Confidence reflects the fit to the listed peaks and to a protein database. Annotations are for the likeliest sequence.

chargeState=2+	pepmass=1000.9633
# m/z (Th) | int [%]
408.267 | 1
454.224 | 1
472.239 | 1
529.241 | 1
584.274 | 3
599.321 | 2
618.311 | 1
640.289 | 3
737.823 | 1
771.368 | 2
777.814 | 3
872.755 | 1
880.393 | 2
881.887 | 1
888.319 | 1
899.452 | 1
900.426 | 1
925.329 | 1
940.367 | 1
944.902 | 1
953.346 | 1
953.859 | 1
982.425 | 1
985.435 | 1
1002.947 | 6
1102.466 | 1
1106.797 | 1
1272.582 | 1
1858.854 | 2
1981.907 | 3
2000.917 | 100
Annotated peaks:
y5 599.321
y7 +GD 771.368
y8 +E 900.426
y10 +DS 1102.466
y12 +AV 1272.582
y16++ 880.393
b4 472.239
b8 899.452
b4-H2O 454.224
parent 2000.917
Rank 1: LQTEEQAVDSEGDSSLHR, probability 0.90
Modified residues: none | Elemental formula: C80H129N25O35 | Calculated mass: 1999.9083 Da | Intensity explained: 75% | Bond coverage: 7 of 17 | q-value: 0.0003 | Protein match: Endosomal/lysosomal proton channel TMEM175 (Tmem175, Q9CXY1) | Precursor neutral mass: 1999.912 Da | Order taken from the database: L1-Q2, T3-E4, E5-Q6, A7-V8, D9-S10, G12-D13, S14-R18

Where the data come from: The sample is from Mus musculus. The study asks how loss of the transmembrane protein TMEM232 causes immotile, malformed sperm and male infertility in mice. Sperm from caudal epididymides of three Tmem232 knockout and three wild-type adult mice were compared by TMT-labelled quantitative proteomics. Recorded for this sample: material: sperm from caudal epididymis; time: 8 weeks old; multiplexed genotypes: Tmem232 knockout and wild type. The sample was digested using trypsin. Tandem mass spectra were obtained on timsTOF Pro. Charge deconvolution was applied to those fragments whose charge was readable.